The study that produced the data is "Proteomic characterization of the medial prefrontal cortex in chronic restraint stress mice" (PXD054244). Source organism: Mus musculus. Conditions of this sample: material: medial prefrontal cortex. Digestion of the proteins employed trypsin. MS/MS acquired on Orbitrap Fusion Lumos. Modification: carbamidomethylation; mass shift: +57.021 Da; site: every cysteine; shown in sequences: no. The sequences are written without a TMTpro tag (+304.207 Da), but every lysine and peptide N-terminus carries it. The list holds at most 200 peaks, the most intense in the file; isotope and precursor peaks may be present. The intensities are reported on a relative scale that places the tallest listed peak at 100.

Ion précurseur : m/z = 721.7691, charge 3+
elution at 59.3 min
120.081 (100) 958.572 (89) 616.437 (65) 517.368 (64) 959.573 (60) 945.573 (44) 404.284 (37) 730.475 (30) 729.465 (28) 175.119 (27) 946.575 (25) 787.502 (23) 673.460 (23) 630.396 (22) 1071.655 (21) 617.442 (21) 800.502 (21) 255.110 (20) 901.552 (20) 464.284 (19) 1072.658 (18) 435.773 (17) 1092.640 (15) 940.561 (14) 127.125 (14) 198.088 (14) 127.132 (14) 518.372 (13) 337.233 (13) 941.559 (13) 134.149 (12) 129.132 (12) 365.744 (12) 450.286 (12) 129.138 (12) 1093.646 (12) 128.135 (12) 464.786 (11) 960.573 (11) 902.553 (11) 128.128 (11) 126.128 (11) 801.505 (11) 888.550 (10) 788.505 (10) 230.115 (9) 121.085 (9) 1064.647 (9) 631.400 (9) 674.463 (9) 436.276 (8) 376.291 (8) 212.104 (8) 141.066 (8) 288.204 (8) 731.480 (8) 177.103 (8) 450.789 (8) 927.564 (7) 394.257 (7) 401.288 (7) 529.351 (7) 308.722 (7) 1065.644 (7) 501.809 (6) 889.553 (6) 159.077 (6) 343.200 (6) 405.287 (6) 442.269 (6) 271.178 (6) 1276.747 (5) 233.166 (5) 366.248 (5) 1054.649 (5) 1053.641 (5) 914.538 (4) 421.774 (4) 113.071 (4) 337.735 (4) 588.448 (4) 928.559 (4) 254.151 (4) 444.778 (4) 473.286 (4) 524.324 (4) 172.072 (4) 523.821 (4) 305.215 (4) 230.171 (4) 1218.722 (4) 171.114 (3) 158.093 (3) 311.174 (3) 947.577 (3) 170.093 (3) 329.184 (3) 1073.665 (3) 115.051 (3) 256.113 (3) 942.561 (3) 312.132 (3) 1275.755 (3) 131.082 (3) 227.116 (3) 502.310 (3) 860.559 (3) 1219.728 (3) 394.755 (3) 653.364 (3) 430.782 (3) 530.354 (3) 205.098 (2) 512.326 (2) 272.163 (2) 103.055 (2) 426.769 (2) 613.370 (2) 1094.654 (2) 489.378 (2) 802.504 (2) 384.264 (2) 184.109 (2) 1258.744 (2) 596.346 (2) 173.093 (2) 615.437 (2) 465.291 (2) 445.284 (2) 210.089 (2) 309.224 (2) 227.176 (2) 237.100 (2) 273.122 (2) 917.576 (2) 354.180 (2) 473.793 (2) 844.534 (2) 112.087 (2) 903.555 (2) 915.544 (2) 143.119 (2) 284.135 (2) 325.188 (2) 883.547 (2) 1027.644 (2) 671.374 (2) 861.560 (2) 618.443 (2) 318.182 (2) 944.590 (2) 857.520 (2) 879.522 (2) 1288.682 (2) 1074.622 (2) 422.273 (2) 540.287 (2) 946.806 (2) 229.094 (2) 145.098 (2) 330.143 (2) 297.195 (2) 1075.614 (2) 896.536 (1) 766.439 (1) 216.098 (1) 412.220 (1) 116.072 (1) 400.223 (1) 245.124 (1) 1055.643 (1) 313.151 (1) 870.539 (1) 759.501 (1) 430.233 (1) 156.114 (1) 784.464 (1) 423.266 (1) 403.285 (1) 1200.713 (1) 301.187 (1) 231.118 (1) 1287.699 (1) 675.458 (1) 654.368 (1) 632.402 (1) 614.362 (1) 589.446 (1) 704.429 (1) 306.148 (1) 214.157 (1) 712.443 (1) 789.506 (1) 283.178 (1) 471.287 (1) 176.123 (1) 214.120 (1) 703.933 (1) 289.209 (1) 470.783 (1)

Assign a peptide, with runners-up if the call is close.
VLVGGGTGFIGTAVTQLLR
Conf.: very high

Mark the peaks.
Imm-R-NH3 = 112.087, int GG = 115.051, Imm-F = 120.081, Imm-F isotope = 121.085, reporter = 126.128, reporter = 127.125, reporter = 127.132, reporter = 128.128, reporter = 128.135, reporter = 129.132, reporter = 129.138, int GT-CO = 131.082, reporter = 134.149, int GT-H2O = 141.066, int IG-CO = 143.119, int TA-CO = 145.098, y1-NH3 = 158.093, int GT = 159.077, int IG = 171.114, int GGG = 172.072, int TA = 173.093, y1 = 175.119, y1 isotope = 176.123, int GF-CO = 177.103, int GGT-H2O = 198.088, int GF = 205.098, int TQ-H2O = 212.104, int VGG = 214.120, int GGT = 216.098, int LL = 227.176, int TQ = 230.115, int TQ isotope = 231.118, int IGT-H2O = 254.151, y2-NH3 = 271.178, int IGT = 272.163, int GGGT = 273.122, y2 = 288.204, y2 isotope = 289.209, intact tag = 305.215, int TGF = 306.148, int VTQ-H2O = 311.174, int GFI = 318.182, int TQL-H2O = 325.188, int VTQ = 329.184, int TQL = 343.200, a1 = 376.291, y3-NH3 = 384.264, int AVTQ = 400.223, y3 = 401.288, b1 = 404.284, b1 isotope = 405.287, y8-H2O++ = 442.269, y9-H2O++ = 470.783, y9-H2O++ isotope = 471.287, a2 = 489.378, y4-NH3 = 512.326, b2 = 517.368, b2 isotope = 518.372, y4 = 529.351, y4 isotope = 530.354, a3 = 588.448, a3 isotope = 589.446, y5-NH3 = 613.370, b3 = 616.437, b3 isotope = 617.442, b3 2nd isotope = 618.443, y5 = 630.396, y5 isotope = 631.400, y5 2nd isotope = 632.402, b4 = 673.460, b4 isotope = 674.463, y6-NH3 = 712.443, y6 = 729.465, b5 = 730.475, b5 isotope = 731.480, b6 = 787.502, b6 isotope = 788.505, b6 2nd isotope = 789.506, y7 = 800.502, y7 isotope = 801.505, y7 2nd isotope = 802.504, a7 = 860.559, a7 isotope = 861.560, b7-H2O = 870.539, y8-H2O = 883.547, b7 = 888.550, b7 isotope = 889.553, y8 = 901.552, y8 isotope = 902.553, y8 2nd isotope = 903.555, a8 = 917.576, b8-H2O = 927.564, b8-H2O isotope = 928.559, y9-H2O = 940.561, y9-H2O isotope = 941.559, y9-H2O 2nd isotope = 942.561, b8 = 945.573, b8 isotope = 946.575, b8 2nd isotope = 947.577, y9 = 958.572, y9 isotope = 959.573, y9 2nd isotope = 960.573, y10-H2O = 1053.641, y10-H2O isotope = 1054.649, y10-H2O 2nd isotope = 1055.643, a9 = 1064.647, a9 isotope = 1065.644, y10 = 1071.655, y10 isotope = 1072.658, y10 2nd isotope = 1073.665, b9-H2O = 1074.622, b9 = 1092.640, b9 isotope = 1093.646, b9 2nd isotope = 1094.654, y11-H2O = 1200.713, y11 = 1218.722, y11 isotope = 1219.728, y12 = 1275.755

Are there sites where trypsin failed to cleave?
Zero missed sites.

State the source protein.
Epimerase family protein SDR39U1 (Sdr39u1, Q5M8N4), residues 3 to 21.

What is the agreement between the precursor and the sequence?
Expected m/z 721.7655; deviation +4.9 ppm.

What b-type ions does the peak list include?
b1, b2, b3, b4, b5, b6, b7, b8 and b9.